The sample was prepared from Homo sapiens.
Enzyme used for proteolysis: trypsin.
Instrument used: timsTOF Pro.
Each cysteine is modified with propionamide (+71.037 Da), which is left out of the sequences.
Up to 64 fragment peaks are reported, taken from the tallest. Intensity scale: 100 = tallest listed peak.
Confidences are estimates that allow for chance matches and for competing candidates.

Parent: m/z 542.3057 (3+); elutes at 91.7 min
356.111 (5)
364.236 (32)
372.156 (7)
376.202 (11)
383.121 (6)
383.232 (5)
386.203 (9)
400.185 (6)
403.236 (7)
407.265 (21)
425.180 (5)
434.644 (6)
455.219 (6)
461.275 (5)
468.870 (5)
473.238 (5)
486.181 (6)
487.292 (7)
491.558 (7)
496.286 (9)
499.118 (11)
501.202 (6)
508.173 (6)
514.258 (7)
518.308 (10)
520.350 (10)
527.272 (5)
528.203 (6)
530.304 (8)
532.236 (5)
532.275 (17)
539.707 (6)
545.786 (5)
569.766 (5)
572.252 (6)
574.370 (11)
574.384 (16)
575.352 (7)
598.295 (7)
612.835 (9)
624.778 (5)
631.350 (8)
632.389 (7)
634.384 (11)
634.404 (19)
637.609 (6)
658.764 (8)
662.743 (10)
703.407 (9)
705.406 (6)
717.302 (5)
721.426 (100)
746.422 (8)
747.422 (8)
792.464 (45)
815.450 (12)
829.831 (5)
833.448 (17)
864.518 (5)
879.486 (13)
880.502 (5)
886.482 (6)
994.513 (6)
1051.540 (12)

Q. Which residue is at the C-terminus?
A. The residue is lysine (K).

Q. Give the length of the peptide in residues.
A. 15 residues in total.

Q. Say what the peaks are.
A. y3 (407.265), y4 (520.350), y5 (634.384), y6 (721.426), y7 (792.464), y8 (879.486), y9 (994.513), y10 (1051.540), y12²⁺ (631.350), b3 (364.236), b5 (574.370), b7 (746.422), b8 (833.448), y6-H2O (703.407), y14-H2O²⁺ (747.422), b8-H2O (815.450), b9-H2O (886.482), internal-ASNL (386.203)

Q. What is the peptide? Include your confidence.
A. LHLPIGDSASNLLFK [0.99]

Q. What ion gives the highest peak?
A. The ion observed at m/z 721.426 is y6. It represents the last 6 residues (SNLLFK), charge 1+.

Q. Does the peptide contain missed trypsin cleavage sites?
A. None present.

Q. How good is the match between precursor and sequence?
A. Calculated m/z: 542.3068; error: -1.9 ppm.

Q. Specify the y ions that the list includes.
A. y3, y4, y5, y6, y7, y8, y9, y10 and y12.